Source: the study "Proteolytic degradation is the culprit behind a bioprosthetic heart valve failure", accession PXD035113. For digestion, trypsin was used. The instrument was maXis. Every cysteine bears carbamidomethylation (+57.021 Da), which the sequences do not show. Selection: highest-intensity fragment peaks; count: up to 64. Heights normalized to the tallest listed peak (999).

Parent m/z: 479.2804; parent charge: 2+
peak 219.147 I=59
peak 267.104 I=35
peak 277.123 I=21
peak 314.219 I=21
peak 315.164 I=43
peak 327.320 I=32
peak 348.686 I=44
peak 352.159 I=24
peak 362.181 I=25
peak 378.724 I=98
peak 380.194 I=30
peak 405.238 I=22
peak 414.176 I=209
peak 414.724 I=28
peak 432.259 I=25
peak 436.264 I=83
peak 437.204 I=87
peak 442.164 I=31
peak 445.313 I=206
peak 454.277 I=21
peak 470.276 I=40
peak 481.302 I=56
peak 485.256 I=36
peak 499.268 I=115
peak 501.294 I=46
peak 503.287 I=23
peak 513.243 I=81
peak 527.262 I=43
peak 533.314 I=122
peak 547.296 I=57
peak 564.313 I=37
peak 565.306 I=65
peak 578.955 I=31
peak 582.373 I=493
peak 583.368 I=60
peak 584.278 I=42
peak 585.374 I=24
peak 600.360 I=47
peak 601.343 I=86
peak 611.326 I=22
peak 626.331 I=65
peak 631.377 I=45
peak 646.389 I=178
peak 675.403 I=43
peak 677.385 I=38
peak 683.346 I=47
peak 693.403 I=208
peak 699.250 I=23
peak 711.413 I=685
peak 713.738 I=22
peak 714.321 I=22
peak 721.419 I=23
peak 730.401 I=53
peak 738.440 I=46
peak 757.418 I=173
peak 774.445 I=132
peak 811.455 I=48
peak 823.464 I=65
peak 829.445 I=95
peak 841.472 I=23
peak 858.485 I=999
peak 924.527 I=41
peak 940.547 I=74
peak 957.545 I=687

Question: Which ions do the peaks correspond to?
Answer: 445.313 y4 | 582.373 y5 +H | 711.413 y6 +E | 858.485 y7 +F | 513.243 b4 | 626.331 b5 +I | 683.346 b6 +G | 811.455 b7 +K | 314.219 y3-H2O | 693.403 y6-H2O | 219.147 a2 | 470.276 precursor-H2O²⁺ | 362.181 int(EHI-H2O) | 380.194 int(EHI) | 414.176 int(FEH) | 436.264 int(HIGK) | 527.262 int(FEHI)

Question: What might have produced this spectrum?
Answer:
1. VFEHIGKK: confident

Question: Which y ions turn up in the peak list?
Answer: y4, y5, y6 and y7.

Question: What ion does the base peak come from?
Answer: Ion: y7. m/z: 858.485. Corresponds to the last 7 residues (FEHIGKK), charge 1+.

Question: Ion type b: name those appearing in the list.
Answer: b4, b5, b6 and b7.